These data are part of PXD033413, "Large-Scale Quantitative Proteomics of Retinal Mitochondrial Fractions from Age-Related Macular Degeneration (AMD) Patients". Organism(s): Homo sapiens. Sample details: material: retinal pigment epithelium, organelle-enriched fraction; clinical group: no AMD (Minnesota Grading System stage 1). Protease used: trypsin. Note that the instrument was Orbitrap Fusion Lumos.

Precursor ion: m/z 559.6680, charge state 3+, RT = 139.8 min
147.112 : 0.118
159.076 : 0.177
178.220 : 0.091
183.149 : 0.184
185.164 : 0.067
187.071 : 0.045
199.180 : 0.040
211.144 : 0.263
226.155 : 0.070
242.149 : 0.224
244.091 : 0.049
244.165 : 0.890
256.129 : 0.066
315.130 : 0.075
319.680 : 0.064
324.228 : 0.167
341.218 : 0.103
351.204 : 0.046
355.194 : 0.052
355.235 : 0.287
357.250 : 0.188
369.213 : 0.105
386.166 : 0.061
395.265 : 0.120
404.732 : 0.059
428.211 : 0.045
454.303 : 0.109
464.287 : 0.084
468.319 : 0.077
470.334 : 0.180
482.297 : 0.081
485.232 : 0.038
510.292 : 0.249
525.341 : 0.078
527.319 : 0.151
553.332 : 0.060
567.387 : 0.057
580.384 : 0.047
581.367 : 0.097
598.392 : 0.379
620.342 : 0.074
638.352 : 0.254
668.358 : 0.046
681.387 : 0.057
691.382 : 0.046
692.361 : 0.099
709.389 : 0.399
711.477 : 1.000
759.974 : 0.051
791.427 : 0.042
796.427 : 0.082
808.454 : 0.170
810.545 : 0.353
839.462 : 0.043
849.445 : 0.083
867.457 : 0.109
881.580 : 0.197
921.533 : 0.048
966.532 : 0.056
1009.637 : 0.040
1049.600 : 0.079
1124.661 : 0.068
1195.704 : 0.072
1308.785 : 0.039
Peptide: SAPLIADQAVLQLLPK, 0.99
Mods: none | Monoisotopic mass: 1675.9873 Da | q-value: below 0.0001 | Order not fixed by the main ion series: S1-A2
Ion assignments:
147.112 : 0.118 <y1+>
159.076 : 0.177 <b2+>
178.220 : 0.091 <none>
183.149 : 0.184 <internal PL-CO>
185.164 : 0.067 <none>
187.071 : 0.045 <internal AD>
199.180 : 0.040 <none>
211.144 : 0.263 <internal PL>
226.155 : 0.070 <y2-H2O+>
242.149 : 0.224 <internal LQ>
244.091 : 0.049 <internal DQ>
244.165 : 0.890 <y2+>
256.129 : 0.066 <b3+>
315.130 : 0.075 <internal ADQ>
319.680 : 0.064 <none>
324.228 : 0.167 <internal PLI>
341.218 : 0.103 <a4+>
351.204 : 0.046 <b4-H2O+>
355.194 : 0.052 <none>
355.235 : 0.287 <internal LQL>
357.250 : 0.188 <y3+>
369.213 : 0.105 <b4+>
386.166 : 0.061 <internal ADQA>
395.265 : 0.120 <internal APLI>
404.732 : 0.059 <none>
428.211 : 0.045 <internal IADQ>
454.303 : 0.109 <a5+>
464.287 : 0.084 <b5-H2O+>
468.319 : 0.077 <internal LQLL>
470.334 : 0.180 <y4+>
482.297 : 0.081 <b5+>
485.232 : 0.038 <none>
510.292 : 0.249 <internal PLIAD>
525.341 : 0.078 <a6+>
527.319 : 0.151 <none>
553.332 : 0.060 <b6+>
567.387 : 0.057 <none>
580.384 : 0.047 <none>
581.367 : 0.097 <y5-NH3+>
598.392 : 0.379 <y5+>
620.342 : 0.074 <none>
638.352 : 0.254 <internal PLIADQ>
668.358 : 0.046 <b7+>
681.387 : 0.057 <none>
691.382 : 0.046 <none>
692.361 : 0.099 <none>
709.389 : 0.399 <none>
711.477 : 1.000 <y6+>
759.974 : 0.051 <y14++>
791.427 : 0.042 <none>
796.427 : 0.082 <b8+>
808.454 : 0.170 <none>
810.545 : 0.353 <y7+>
839.462 : 0.043 <a9+>
849.445 : 0.083 <b9-H2O+>
867.457 : 0.109 <b9+>
881.580 : 0.197 <y8+>
921.533 : 0.048 <none>
966.532 : 0.056 <b10+>
1009.637 : 0.040 <y9+>
1049.600 : 0.079 <none>
1124.661 : 0.068 <y10+>
1195.704 : 0.072 <y11+>
1308.785 : 0.039 <y12+>